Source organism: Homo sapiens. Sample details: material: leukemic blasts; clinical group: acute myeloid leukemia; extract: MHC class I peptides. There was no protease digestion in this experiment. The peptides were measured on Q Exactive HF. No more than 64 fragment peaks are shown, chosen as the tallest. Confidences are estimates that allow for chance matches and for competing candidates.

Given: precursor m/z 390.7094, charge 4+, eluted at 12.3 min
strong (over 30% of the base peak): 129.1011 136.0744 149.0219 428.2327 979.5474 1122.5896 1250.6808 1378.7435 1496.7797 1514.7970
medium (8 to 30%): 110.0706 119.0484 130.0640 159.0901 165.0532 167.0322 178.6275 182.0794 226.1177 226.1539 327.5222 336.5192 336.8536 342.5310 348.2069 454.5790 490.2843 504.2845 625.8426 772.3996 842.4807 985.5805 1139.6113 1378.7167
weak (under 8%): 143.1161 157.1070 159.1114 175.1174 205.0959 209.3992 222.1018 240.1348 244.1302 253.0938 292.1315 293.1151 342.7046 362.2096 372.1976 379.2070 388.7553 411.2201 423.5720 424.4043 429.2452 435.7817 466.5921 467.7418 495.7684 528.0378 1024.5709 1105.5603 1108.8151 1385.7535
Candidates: {"RRDQKWHDKQY": "very high, 98%"}
Mods: none
Formula: C68H102N24O19
Monoisotopic mass: 1558.7753 Da
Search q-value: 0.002
Assigned peaks: 110.0706 -> Imm-H, 136.0744 -> Imm-Y, 157.1070 -> b2++, 159.0901 -> Imm-W, 182.0794 -> y1+, 292.1315 -> y2-H2O+, 293.1151 -> y2-NH3+, 336.5192 -> b7+++, 342.7046 -> b5++, 372.1976 -> internal DQK, 411.2201 -> b3-NH3+, 428.2327 -> b3+, 495.7684 -> b7-NH3++, 504.2845 -> b7++, 625.8426 -> b9++, 1105.5603 -> b8-NH3+, 1122.5896 -> b8+, 1250.6808 -> b9+, 1378.7167 -> b10+